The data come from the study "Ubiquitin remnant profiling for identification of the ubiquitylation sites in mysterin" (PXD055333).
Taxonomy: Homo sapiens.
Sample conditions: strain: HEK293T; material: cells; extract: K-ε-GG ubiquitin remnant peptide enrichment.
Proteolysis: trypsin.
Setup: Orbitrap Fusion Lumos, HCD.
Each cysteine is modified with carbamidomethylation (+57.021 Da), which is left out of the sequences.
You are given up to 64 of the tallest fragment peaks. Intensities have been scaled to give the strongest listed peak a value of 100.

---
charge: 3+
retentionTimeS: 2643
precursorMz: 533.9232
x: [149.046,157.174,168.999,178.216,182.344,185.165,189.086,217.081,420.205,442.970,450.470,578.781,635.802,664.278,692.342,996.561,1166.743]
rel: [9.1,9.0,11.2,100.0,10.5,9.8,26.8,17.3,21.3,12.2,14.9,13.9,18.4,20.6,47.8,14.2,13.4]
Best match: SELNK[GG]HIEDGMGR
Estimated probability: 90%
Alternatives: n/a
Elemental formula: C64H106N22O24S | Theoretical neutral mass: 1598.7471 Da | Explained intensity: 45% | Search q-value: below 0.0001 | Protein match: Mitofusin-1 (MFN1, Q8IWA4) | Protein positions: 443-455 | Taxon: Homo sapiens | Precursor neutral mass: 1598.748 Da | Order taken from the database: S1-E2, K5-I7, E8-D9, G10-R13
Labelled peaks:
m/z 189.09: a2
m/z 217.08: b2
m/z 420.21: y4
m/z 578.78: y9^2
m/z 635.80: y10^2
m/z 664.28: y6
m/z 692.34: y11^2